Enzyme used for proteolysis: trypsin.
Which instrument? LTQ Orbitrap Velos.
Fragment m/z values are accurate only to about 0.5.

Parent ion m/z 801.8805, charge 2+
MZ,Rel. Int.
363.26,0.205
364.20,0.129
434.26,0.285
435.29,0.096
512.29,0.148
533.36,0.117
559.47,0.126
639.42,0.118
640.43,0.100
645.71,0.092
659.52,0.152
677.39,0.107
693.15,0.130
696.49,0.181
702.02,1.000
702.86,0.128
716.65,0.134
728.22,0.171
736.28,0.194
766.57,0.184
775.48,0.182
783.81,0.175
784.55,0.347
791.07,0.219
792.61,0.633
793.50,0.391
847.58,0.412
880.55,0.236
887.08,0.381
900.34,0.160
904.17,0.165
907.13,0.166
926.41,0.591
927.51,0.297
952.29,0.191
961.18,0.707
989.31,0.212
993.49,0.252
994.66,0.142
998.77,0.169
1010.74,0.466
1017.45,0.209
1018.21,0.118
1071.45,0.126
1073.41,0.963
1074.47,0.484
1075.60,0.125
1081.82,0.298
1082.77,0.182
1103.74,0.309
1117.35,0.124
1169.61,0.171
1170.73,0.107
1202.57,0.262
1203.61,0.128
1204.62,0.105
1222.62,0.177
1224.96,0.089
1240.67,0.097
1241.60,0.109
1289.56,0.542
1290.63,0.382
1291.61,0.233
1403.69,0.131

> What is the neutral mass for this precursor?
The m/z less the proton mass (1.00728), all multiplied by 2, is 1601.746 Da.

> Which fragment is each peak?
y3 +SEK	363.26
y4 +A	434.26
y5 +V	533.36
y6 +Y	696.49
y8 +DD	926.41
y9 +F	1073.41
y10 +E	1202.57
y11 +S	1289.56
y12^2 +L	702.02
b6	677.39
b10	1169.61
b11 +A	1240.67
b5-H2O	512.29
b11-H2O	1222.62
y4 iso1	435.29
y8 iso1	927.51
y9 iso1	1074.47
b10 iso1	1170.73
y10 iso1	1203.61
y11 iso1	1290.63

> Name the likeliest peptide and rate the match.
SLLSEFDDYVASEK
Estimated confidence: very strong
Next best: none

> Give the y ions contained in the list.
y3, y4, y5, y6, y8, y9, y10, y11 and y12.

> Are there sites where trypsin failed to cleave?
Zero.

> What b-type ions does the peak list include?
b6, b10 and b11.